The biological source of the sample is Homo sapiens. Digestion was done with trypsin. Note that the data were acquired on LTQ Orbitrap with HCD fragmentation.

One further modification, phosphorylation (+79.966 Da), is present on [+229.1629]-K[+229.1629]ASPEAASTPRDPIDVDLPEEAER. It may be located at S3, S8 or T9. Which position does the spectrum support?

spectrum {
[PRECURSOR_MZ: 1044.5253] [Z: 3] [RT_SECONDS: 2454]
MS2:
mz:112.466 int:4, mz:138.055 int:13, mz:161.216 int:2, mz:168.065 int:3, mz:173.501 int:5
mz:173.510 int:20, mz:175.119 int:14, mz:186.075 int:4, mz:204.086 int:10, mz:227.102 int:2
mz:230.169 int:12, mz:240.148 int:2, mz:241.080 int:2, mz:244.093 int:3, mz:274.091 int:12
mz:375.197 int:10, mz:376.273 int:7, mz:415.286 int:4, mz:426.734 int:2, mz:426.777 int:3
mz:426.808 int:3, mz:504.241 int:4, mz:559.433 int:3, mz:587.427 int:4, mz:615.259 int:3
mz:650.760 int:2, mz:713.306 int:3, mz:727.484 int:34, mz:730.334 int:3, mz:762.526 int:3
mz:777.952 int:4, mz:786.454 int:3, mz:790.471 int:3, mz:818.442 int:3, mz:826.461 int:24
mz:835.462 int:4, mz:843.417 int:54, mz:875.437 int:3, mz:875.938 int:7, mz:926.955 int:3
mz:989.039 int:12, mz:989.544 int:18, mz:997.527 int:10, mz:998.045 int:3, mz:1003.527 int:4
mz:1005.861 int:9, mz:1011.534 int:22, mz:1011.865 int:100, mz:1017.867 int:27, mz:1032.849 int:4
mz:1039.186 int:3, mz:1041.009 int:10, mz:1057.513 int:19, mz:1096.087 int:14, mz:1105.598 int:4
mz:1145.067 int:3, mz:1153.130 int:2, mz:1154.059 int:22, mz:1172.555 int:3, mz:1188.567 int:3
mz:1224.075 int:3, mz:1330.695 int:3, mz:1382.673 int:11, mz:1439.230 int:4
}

Evidence: y(19)++ at 1041.009 and y(21)++ at 1154.059. Fits S3. Does not fit S8. Fits S3, not T9: y(19)++ at 1041.009 and y(21)++ at 1154.059. The position is S3, as in [+229.1629]-K[+229.1629]AS[+79.9663]PEAASTPRDPIDVDLPEEAER.

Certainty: almost certain, 99%
Fragment annotation:
175.119: y(1) +R
375.197: y(3) +AE
504.241: y(4) +E
730.334: y(6) +PE
843.417: y(7) +L
1057.513: y(9) +VD
1382.673: y(12) +PID
875.938: y(15)++ +PRD
1041.009: y(19)++
1154.059: y(21)++ +PE
587.427: b(1) +[+229.1629]-K[+229.1629]
1145.067: b(17)++
713.306: y(6)-NH3
1188.567: y(22)-H3PO4++
1224.075: y(23)-H3PO4++
727.484: b(3)-H3PO4
826.461: b(12)-H3PO4++
989.039: b(15)-H3PO4++
1096.087: b(17)-H3PO4++
559.433: a(1)
1011.865: precursor-H3PO4+++
227.102: internal PE
230.169: intact tag
989.544: b(15)-H3PO4++ M+1